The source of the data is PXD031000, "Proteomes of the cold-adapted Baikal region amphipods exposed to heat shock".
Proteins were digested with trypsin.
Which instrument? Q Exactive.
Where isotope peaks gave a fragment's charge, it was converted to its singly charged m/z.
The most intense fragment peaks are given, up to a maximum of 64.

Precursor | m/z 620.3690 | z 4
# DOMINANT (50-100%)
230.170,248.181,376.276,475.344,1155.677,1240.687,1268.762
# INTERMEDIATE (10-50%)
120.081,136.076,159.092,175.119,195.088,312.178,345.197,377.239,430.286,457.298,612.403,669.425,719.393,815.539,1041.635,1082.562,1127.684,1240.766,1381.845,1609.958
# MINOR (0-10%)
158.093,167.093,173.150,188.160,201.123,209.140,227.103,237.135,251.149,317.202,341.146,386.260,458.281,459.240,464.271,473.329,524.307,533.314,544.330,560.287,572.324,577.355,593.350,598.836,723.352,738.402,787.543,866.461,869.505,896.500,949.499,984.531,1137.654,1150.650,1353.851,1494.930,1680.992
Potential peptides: {"(+229.16)-DLK(+229.16)PENILLDAEGHVK(+229.16)": 0.99}
PTMs: a TMT 6/10/11-plex tag on the N-terminus, a TMT 6/10/11-plex tag on K3 and a TMT 6/10/11-plex tag on K16 | Chemical formula: C103[13C]12H191N24[15N]3O32 | Theoretical neutral mass: 2477.4462 Da | Cleavages seen: 14 of 15 | Observed mass: 2477.447 Da | Order not fixed by the main ion series: P4-E5
Fragment assignments:
int(GH-CO)	167.093
int(GH)	195.088
int(HV-CO)	209.140
int(PE)	227.103
intact tag	230.170
int(HV)	237.135
a(1)	317.202
int(PEN)	341.146
b(1)	345.197
y(1)	376.276
a(2)	430.286
b(2)	458.281
y(2)	475.344
y(3)	612.403
y(4)	669.425
a(3)	787.543
b(3)	815.539
y(6)	869.505
y(7)	984.531
b(5)	1041.635
a(6)	1127.684
b(6)	1155.677
a(7)	1240.766
b(7)	1268.762
a(8)	1353.851
b(8)	1381.845
b(9)	1494.930
b(10)	1609.958
b(11)	1680.992